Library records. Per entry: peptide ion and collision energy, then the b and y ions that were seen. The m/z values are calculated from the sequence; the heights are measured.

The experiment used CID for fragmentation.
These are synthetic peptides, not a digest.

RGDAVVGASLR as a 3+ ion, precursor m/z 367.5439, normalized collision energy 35
165.082 1 b3(2+)
175.119 4 y1
188.121 1 y3(2+)
214.130 1 b2
223.640 2 y4(2+)
250.135 9 b5(2+)
252.150 35 y5(2+)
288.203 5 y2
299.669 88 b6(2+)
301.685 70 y6(2+)
328.180 32 b7(2+)
329.157 27 b3
375.235 24 y3
400.194 11 b4
407.214 7 b9(2+)
444.251 6 y9(2+)
446.272 32 y4
463.756 2 b10(2+)
499.262 100 b5
503.294 91 y5
598.331 26 b6
602.362 11 y6
655.352 6 b7
726.389 1 b8
813.421 1 b9

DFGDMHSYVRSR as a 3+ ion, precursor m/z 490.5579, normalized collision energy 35
175.119 4 y1
259.164 1 y4(2+)
262.151 1 y2
263.103 8 b2
320.124 1 b3
340.696 1 y5(2+)
352.129 1 b6(2+)
384.212 8 y6(2+)
395.645 2 b7(2+)
418.252 1 y3
435.151 3 b4
452.741 71 y7(2+)
477.177 1 b8(2+)
517.320 1 y4
518.261 15 y8(2+)
526.711 1 b9(2+)
566.192 2 b5
575.775 9 y9(2+)
604.285 100 y10(2+)
604.761 86 b10(2+)
648.277 1 b11(2+)
677.820 1 y11(2+)
680.384 1 y5
703.250 2 b6
767.416 1 y6
790.282 1 b7
953.346 1 b8
1052.414 1 b9

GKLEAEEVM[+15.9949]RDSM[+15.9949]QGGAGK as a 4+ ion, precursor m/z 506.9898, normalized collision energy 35
147.113 1 y1
186.124 10 b2
195.111 2 y5(2+)
204.134 4 y2
250.147 7 b5(2+)
259.140 7 y6(2+)
275.171 11 y3
299.208 5 b3
314.669 15 b6(2+)
332.193 25 y4
341.494 6 y10(3+)
376.174 18 y8(2+)
379.190 14 b7(2+)
387.197 6 b10(3+)
389.214 53 y5
390.506 15 y11(3+)
423.529 46 y12(3+)
428.250 56 b4
428.724 56 b8(2+)
433.687 12 y9(2+)
454.550 23 b12(3+)
466.543 27 y13(3+)
502.242 2 b9(2+)
509.557 1 y14(3+)
517.273 36 y6
533.236 18 y15(3+)
546.248 31 b14(3+)
565.255 44 b15(3+)
576.251 10 y16(3+)
580.292 10 b10(2+)
584.263 7 b16(3+)
585.255 100 y11(2+)
607.942 17 b17(3+)
613.945 61 y17(3+)
628.330 43 b6
634.790 55 y12(2+)
637.806 22 b11(2+)
656.644 7 y18(3+)
664.308 3 y7
681.322 27 b12(2+)
699.311 38 y13(2+)
751.340 4 y8
754.840 17 b13(2+)
757.373 32 b7
763.832 4 y14(2+)
799.351 5 y15(2+)
818.869 4 b14(2+)
847.380 1 b15(2+)
856.441 5 b8
866.367 5 y9
911.409 1 b17(2+)
1003.477 1 b9
1159.578 1 b10
1274.604 1 b11

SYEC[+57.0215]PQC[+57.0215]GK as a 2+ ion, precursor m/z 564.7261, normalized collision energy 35
204.134 5 y2
246.615 1 y4(2+)
251.103 56 b2
295.142 6 y5(2+)
364.165 17 y3
375.157 2 y6(2+)
380.145 27 b3
439.678 50 y7(2+)
492.223 6 y4
521.210 16 y8(2+)
540.176 49 b4
589.276 100 y5
637.229 2 b5
749.307 92 y6
765.287 10 b6
878.349 74 y7
925.318 10 b7
982.339 6 b8

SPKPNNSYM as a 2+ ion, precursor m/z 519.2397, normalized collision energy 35
150.058 9 y1
185.092 3 b2
313.122 63 y2
313.187 63 b3
319.666 2 b6(2+)
363.182 18 b7(2+)
400.154 5 y3
410.240 1 b4
427.197 45 y7(2+)
444.714 54 b8(2+)
475.724 7 y8(2+)
514.197 1 y4
524.283 1 b5
628.240 1 y5
638.326 16 b6
725.292 100 y6
725.358 100 b7
853.387 8 y7
888.421 82 b8
950.440 1 y8

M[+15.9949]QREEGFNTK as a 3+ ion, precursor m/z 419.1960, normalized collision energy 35
147.113 7 y1
216.605 7 b3(2+)
248.160 7 y2
255.140 13 y4(2+)
276.101 17 b2
281.126 22 b4(2+)
283.650 15 y5(2+)
345.647 84 b5(2+)
348.172 37 y6(2+)
362.203 66 y3
374.158 17 b6(2+)
412.693 28 y7(2+)
432.202 6 b3
447.692 3 b7(2+)
490.743 100 y8(2+)
509.272 28 y4
554.773 82 y9(2+)
555.238 82 b9(2+)
561.245 17 b4
566.293 92 y5
690.288 10 b5
695.336 16 y6
747.309 1 b6
824.378 3 y7
894.377 2 b7
980.480 1 y8

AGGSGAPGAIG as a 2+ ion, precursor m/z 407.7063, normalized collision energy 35
129.066 2 b2
186.087 3 b3
189.123 12 y2
260.160 2 y3
273.119 2 b4
317.182 4 y4
330.141 5 b5
401.178 33 b6
414.235 100 y5
485.272 10 y6
498.231 11 b7
542.293 3 y7
555.252 6 b8
626.289 48 b9
629.325 3 y8
686.347 1 y9
739.373 13 b10
743.368 1 y10

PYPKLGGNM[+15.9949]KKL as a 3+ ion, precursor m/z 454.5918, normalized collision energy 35
132.102 1 y1
260.197 2 y2
261.123 16 b2
268.167 1 y4(2+)
300.181 1 b5(2+)
325.189 1 y5(2+)
328.692 1 b6(2+)
353.699 1 y6(2+)
358.176 1 b3
382.210 1 y7(2+)
388.292 2 y3
414.224 1 b8(2+)
438.752 4 y8(2+)
486.271 10 b4
502.800 2 y9(2+)
535.327 1 y4
551.326 100 y10(2+)
551.789 62 b10(2+)
615.837 3 b11(2+)
632.858 10 y11(2+)
649.370 1 y5
656.377 1 b6
706.392 1 y6
713.398 1 b7
763.413 1 y7
876.497 1 y8
1101.645 1 y10
1102.571 1 b10

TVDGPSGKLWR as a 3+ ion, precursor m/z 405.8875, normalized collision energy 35
175.119 1 y1
181.103 1 y2(2+)
201.123 8 b2
237.645 1 y3(2+)
316.150 1 b3
330.203 1 y5(2+)
361.198 1 y2
371.690 1 b8(2+)
373.172 1 b4
422.245 1 y7(2+)
428.232 1 b9(2+)
450.756 5 y8(2+)
470.225 1 b5
474.282 1 y3
508.270 100 y9(2+)
521.272 1 b10(2+)
557.257 1 b6
557.804 2 y10(2+)
602.377 1 y4
614.278 1 b7
659.399 1 y5
742.373 1 b8
746.431 1 y6
843.484 1 y7

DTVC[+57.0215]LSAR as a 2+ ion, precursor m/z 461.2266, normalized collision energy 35
175.119 4 y1
217.082 14 b2
223.640 1 y4(2+)
246.156 14 y2
303.655 7 y5(2+)
316.150 9 b3
333.188 41 y3
353.189 67 y6(2+)
403.713 7 y7(2+)
446.272 33 y4
476.181 7 b4
589.265 12 b5
606.303 100 y5
676.297 7 b6
705.371 37 y6
747.334 2 b7
806.419 1 y7

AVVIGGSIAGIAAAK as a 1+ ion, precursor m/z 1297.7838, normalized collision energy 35
360.224 1 y4
383.265 4 b4
440.287 6 b5
473.308 8 y5
497.308 11 b6
530.330 55 y6
584.340 11 b7
601.367 69 y7
697.424 13 b8
714.451 18 y8
768.461 30 b9
801.483 19 y9
825.483 59 b10
858.504 35 y10
915.526 100 y11
938.567 50 b11
1009.604 38 b12
1028.610 71 y12
1080.641 35 b13
1127.678 54 y13
1151.678 33 b14
1226.747 2 y14